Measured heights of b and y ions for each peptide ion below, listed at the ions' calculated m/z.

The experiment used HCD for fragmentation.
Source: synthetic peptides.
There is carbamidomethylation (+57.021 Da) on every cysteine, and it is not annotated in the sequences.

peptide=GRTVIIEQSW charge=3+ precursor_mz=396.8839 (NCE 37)
205.097|82 y1;264.169|8 b5²⁺;292.129|15 y2;320.711|12 b6²⁺
385.232|37 b7²⁺;449.261|10 b8²⁺;527.330|33 b5;640.414|21 b6
769.457|100 b7;897.515|10 b8

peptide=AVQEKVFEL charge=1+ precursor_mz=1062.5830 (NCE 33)
171.113|22 b2;299.171|65 b3;408.213|3 y3;428.214|52 b4
556.309|21 b5;635.376|15 y5;655.377|100 b6;764.419|5 y6
802.446|22 b7;892.477|2 y7;931.488|11 b8

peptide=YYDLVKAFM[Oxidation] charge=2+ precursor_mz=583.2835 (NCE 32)
166.053|23 y1;313.122|14 y2;327.134|21 b2;384.159|11 y3
442.161|43 b3;512.254|61 y4;555.245|4 b4;611.322|43 y5
724.406|30 y6;839.433|100 y7;853.445|4 b7;1000.514|2 b8
1002.496|25 y8

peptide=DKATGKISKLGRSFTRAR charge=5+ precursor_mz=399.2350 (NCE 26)
244.129|3 b2;355.209|3 y9³⁺;357.711|3 b7²⁺;397.907|8 y10³⁺
426.918|100 y11³⁺;464.613|67 y12³⁺;465.274|19 b9²⁺;473.235|6 b5
507.311|3 y13³⁺;526.318|19 y14³⁺;560.001|8 y15³⁺;601.330|8 b6
639.873|6 y11²⁺

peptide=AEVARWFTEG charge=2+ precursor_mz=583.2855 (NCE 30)
201.087|100 b2;205.082|16 y2;300.155|17 b3;306.130|22 y3
481.248|7 b8²⁺;527.294|13 b5;713.373|15 b6;795.378|12 y6
860.441|49 b7;866.416|65 y7;961.489|47 b8;965.484|77 y8

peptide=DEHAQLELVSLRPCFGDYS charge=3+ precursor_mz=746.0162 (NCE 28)
106.050|13 y1;269.113|22 y2;382.136|9 b3;412.183|4 b7²⁺
453.173|9 b4;468.725|11 b8²⁺;518.259|4 b9²⁺;561.775|3 b10²⁺
581.231|10 b5;588.230|2 y5;694.315|10 b6;696.367|47 b12²⁺
823.358|22 b7;824.909|9 b14²⁺;845.313|12 y7;898.443|8 b15²⁺
926.954|11 b16²⁺;927.956|2 y16²⁺;936.442|23 b8;984.468|100 b17²⁺
1001.415|5 y8;1035.510|10 b9;1065.999|11 b18²⁺;1114.499|2 y9
1122.543|2 b10;1201.531|7 y10

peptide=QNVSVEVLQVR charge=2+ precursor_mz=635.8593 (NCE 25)
175.119|7 y1;243.109|34 b2;274.187|10 y2;342.177|28 b3
402.246|21 y3;429.209|6 b4;514.809|1 y9²⁺;515.330|34 y4
528.278|3 b5;614.398|31 y5;657.320|3 b6;743.441|94 y6
756.389|1 b7;842.509|36 y7;869.473|1 b8;929.541|100 y8
1028.610|39 y9;1142.653|4 y10